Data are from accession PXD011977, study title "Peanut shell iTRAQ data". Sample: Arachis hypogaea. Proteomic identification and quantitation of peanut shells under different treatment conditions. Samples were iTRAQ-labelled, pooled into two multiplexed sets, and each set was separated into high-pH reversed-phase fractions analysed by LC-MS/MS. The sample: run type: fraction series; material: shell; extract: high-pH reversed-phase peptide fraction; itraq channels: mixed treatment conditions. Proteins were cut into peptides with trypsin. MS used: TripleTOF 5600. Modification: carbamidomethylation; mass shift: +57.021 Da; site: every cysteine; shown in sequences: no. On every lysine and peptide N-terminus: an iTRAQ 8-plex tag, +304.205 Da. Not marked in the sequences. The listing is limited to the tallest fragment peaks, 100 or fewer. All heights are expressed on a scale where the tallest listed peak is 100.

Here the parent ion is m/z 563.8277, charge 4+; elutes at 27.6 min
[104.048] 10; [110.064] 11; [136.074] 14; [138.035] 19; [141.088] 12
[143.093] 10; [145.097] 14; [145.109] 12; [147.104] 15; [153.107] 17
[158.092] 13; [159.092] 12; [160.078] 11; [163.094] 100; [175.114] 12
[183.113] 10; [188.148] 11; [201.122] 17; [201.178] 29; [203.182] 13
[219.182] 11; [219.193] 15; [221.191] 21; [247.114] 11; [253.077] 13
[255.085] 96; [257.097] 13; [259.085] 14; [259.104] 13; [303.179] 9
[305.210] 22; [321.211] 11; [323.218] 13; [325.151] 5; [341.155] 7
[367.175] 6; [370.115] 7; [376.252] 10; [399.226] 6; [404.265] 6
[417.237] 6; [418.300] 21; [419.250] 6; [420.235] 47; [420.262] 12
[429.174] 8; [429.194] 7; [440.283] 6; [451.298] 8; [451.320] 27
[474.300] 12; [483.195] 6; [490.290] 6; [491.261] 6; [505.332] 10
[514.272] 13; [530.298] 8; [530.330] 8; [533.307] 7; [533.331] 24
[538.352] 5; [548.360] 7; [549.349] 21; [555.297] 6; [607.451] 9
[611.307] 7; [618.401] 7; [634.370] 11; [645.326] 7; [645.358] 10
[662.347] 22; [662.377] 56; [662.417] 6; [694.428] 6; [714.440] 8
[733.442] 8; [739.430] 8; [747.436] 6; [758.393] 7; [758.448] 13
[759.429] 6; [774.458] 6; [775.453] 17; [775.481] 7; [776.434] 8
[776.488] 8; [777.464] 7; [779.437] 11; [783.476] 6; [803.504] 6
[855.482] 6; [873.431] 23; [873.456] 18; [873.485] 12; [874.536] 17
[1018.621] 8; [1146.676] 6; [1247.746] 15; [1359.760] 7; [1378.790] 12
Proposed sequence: DIELVMTQAGVSRPK (near certain, 99%)
Modifications: only the fixed ones; Cleavages seen: 11 of 14; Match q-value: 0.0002; Precursor neutral mass: 2251.282 Da
Labelled peaks: 420.235 (b1), 451.320 (y1), 474.300 (y6²⁺), 505.332 (a2), 533.331 (b2), 548.360 (y2), 634.370 (a3), 662.377 (b3), 739.430 (y11²⁺), 775.453 (b4), 874.536 (b5), 1018.621 (y7), 1146.676 (y8), 1247.746 (y9), 1378.790 (y10)